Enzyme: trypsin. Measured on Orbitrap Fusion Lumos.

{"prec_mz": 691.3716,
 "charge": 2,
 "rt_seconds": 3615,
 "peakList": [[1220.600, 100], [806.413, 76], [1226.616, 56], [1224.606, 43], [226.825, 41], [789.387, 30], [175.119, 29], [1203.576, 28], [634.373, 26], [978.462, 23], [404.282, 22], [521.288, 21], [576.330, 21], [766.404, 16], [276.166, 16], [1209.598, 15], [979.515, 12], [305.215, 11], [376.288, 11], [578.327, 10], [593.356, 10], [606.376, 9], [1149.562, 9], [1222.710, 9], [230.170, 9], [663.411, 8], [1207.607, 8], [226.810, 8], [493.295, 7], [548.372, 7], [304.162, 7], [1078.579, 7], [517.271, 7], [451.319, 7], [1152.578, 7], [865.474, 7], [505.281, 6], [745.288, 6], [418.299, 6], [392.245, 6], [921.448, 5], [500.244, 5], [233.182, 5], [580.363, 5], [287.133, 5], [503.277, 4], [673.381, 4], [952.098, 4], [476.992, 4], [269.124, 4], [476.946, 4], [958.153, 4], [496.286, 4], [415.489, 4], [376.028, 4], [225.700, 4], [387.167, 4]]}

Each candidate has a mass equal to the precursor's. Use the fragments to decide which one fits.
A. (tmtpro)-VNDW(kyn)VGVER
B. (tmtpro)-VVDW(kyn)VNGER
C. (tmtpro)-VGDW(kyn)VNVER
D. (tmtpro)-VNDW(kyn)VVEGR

(tmtpro)-VGDW(kyn)VNVER, labeled C. Per candidate, the matched b and y ions number 7 for A, 6 for B, 12 for C and 4 for D.

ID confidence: 90%
Peak annotations:
m/z 175.119: y1
m/z 304.162: y2
m/z 517.271: y4
m/z 806.413: y6
m/z 921.448: y7
m/z 978.462: y8
m/z 404.282: b1
m/z 576.330: b3
m/z 766.404: b4
m/z 865.474: b5
m/z 979.515: b6
m/z 1078.579: b7
m/z 287.133: y2-NH3
m/z 500.244: y4-NH3
m/z 789.387: y6-NH3
m/z 376.288: a1
m/z 305.215: tag ion